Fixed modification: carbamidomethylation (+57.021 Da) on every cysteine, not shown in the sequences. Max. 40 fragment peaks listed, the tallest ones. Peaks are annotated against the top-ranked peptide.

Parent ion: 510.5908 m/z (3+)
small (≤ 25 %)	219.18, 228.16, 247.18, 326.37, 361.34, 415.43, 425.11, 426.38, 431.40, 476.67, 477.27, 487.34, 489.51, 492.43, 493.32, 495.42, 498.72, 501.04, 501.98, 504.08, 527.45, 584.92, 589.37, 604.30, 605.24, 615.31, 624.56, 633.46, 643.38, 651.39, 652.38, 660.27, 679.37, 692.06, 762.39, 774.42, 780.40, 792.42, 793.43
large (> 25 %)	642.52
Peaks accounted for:
* 219.18 = a2
* 247.18 = b2
* 326.37 = y5^2
* 431.40 = b8-18^2
* 527.45 = y9^2
* 584.92 = y10^2
* 642.52 = y11^2
* 651.39 = y5
* 652.38 = y5 iso1
* 679.37 = b6
* 692.06 = y12^2
Interpretation: FVDDTTTVPEHLR, probability 0.99
Molecular formula: C67H104N18O23
Precursor error: -1.0 ppm
Intensity explained: 68%
Cleavages seen: 6 of 12
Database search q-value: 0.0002
Neutral mass: 1528.751 Da
Order not fixed by the main ion series: T7-V8, P9-R13

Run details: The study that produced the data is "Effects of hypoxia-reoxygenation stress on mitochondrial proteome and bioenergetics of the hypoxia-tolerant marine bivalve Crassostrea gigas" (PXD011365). This one is from Magallana gigas. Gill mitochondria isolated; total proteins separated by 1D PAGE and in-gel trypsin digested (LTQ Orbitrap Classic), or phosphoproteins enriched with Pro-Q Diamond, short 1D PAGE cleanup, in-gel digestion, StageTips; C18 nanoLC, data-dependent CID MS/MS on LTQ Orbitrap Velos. Recorded for this sample: material: gill mitochondria; extract: phosphoprotein-enriched mitochondrial proteins. Peptides were generated by digestion with trypsin. MS2 resolution: low (0.5 m/z tolerance).